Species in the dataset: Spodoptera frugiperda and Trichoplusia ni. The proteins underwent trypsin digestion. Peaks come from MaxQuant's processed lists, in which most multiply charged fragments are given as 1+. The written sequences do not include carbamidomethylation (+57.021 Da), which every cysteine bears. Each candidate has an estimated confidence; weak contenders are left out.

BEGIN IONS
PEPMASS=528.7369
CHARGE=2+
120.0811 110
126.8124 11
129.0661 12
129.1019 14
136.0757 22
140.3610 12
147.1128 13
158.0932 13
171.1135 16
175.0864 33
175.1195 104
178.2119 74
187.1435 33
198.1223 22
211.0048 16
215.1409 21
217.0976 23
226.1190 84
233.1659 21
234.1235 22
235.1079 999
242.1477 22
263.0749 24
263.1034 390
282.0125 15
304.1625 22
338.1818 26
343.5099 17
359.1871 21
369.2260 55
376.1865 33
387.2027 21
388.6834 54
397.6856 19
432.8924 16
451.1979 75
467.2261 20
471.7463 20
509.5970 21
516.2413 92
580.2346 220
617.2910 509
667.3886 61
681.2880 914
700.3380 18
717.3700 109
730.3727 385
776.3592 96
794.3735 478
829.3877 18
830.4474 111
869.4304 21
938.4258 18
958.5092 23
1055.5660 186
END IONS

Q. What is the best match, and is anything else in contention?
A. DFLTEM(+15.99)ER
Certainty: 99%

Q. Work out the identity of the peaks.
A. {"175.1195": "y(1)", "304.1625": "y(2)", "451.1979": "y(3)", "681.2880": "y(5)", "794.3735": "y(6)", "397.6856": "y(6)(2+)", "263.1034": "b(2)", "376.1865": "b(3)", "158.0932": "y(1)-NH3", "387.2027": "y(3)-CH4SO", "516.2413": "y(4)-CH4SO", "617.2910": "y(5)-CH4SO", "730.3727": "y(6)-CH4SO", "776.3592": "y(6)-H2O", "388.6834": "y(6)-H2O(2+)", "235.1079": "a(2)", "187.1435": "int(LT-CO)", "215.1409": "int(LT)", "120.0811": "F immonium"}

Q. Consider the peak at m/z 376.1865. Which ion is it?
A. Identity of m/z 376.1865: b(3) - the first 3 residues (DFL), charge 1+.